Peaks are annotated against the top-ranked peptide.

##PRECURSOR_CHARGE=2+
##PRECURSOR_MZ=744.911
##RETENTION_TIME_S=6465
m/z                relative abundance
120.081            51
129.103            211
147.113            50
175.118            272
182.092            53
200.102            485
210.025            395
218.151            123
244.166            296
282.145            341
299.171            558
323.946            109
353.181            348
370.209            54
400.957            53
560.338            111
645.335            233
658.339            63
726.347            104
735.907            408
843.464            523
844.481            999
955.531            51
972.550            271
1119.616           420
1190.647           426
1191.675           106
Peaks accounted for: [(147.113, "y1"), (218.151, "y2"), (560.338, "y6"), (844.481, "y9"), (972.550, "y10"), (1119.616, "y11"), (1190.647, "y12"), (200.102, "b2"), (299.171, "b3"), (370.209, "b4"), (645.335, "b6"), (129.103, "y1-H2O"), (955.531, "y10-NH3"), (182.092, "b2-H2O"), (282.145, "b3-NH3"), (353.181, "b4-NH3"), (735.907, "precursor-H2O^2+"), (120.081, "immonium F")]
Leading candidate: QAVAFQGQVATAVAK
Assignment confidence: very strong, 99%
Runners-up: none close
Modifications: none | Elemental formula: C66H109N19O20 | Explained intensity: 73% | Organism: Pseudomonas putida

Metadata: Source species: Pseudomonas putida KT2440. Experimental condition: strain: PaW85 (KT2440 isogenic); material: whole cells; genotype: rluA deletion; medium: M9 glucose + casamino acids; time: mid-log phase. Digestion protease: trypsin. Data acquired on LTQ Orbitrap XL.